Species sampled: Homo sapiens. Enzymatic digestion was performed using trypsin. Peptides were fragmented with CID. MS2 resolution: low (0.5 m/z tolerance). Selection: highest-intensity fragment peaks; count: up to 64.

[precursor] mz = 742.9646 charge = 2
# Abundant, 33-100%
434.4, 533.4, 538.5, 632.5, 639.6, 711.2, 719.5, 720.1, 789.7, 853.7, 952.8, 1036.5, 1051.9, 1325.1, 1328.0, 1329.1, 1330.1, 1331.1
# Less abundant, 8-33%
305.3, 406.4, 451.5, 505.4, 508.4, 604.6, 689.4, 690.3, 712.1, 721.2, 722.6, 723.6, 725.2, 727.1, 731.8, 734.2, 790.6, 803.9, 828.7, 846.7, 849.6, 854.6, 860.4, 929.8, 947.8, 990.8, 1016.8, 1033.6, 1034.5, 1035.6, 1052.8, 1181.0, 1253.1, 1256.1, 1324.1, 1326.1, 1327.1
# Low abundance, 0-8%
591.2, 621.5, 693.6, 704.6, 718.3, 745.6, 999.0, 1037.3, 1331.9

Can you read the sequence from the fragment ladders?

A precursor at m/z 742.9646 with charge 2+ means a neutral mass of 1483.915 Da.

y series, read from the C-terminus, starting from water plus a proton (19.018):
y1 451.5: +432.5 = K(+304.21)
y2 538.5: +87.0 = S
y3 639.6: +101.1 = T
y5 853.7: +214.1 = a gap that may be D + V, or L/I + T (this step gives no order)
y6 952.8: +99.1 = V
y7 1051.9: +99.1 = V
Delta mass, final y ion to intact peptide (MH+): 433.0 = E with the terminal +304.21

In the b series, reading runs from the N-terminus and begins at a proton (1.007):
b1 434.4: +433.4 = E with the terminal +304.21
b2 533.4: +99.0 = V
b3 632.5: +99.1 = V
b4 745.6: +113.1 = L/I
b5 846.7: +101.1 = T
b6 947.8: +101.1 = T
Delta (MH+ - H2O - last b): 519.1 = a gap that may be K(+304.21) + S (this step gives no order)

Peptide matched to the spectrum: (tmtpro)-EVVLTTSK(tmtpro), computed mass 1483.911 Da. Note that the steps do not separate L from I.

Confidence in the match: secure
Fragment annotation:
406.4: a1
434.4: b1
451.5: y1
505.4: a2
533.4: b2
538.5: y2
604.6: a3
621.5: y3-H2O
632.5: b3
639.6: y3
722.6: y4-H2O
723.6: y4-NH3
734.2: precursor-H2O(2+)
745.6: b4
828.7: b5-H2O
846.7: b5
853.7: y5
854.6: y5 iso1
947.8: b6
952.8: y6
1051.9: y7
1052.8: y7 iso1